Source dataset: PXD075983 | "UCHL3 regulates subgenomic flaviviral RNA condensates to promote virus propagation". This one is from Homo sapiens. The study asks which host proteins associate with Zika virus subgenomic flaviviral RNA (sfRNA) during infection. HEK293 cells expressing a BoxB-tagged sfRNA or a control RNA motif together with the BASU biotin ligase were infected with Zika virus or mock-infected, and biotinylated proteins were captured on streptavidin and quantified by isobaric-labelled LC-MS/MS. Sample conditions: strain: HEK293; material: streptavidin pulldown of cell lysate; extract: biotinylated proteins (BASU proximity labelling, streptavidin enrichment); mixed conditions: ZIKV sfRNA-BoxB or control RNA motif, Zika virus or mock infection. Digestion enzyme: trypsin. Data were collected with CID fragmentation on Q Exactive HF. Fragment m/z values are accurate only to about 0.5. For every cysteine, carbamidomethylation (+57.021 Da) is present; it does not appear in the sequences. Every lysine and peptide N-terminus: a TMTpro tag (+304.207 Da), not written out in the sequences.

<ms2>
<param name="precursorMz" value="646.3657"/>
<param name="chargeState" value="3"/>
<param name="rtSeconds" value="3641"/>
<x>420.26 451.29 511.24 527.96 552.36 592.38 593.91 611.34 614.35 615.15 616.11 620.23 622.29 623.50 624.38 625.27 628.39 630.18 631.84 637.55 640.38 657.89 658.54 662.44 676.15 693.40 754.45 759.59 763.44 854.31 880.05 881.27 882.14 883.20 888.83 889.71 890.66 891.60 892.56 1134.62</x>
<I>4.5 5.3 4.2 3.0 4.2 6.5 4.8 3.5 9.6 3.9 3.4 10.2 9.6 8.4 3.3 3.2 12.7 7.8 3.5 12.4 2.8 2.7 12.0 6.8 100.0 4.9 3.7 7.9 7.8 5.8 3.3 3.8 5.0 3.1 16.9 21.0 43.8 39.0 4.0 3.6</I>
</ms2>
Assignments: 451.29 (y1), 552.36 (y2), 754.45 (y4), 658.54 (y6++), 759.59 (y8++), 420.26 (b1), 622.29 (b3), 527.96 (b4++), 592.38 (b5++), 657.89 (b6++), 693.40 (b7++)
ID: DSDKEMATK
Confidence in the match: 0.90
Mods: only the fixed ones; Formula: C64[13C]21H144N14[15N]6O27S; Mass error: -0.2 ppm; Cleavages seen: 7 of 8; Taxon: Homo sapiens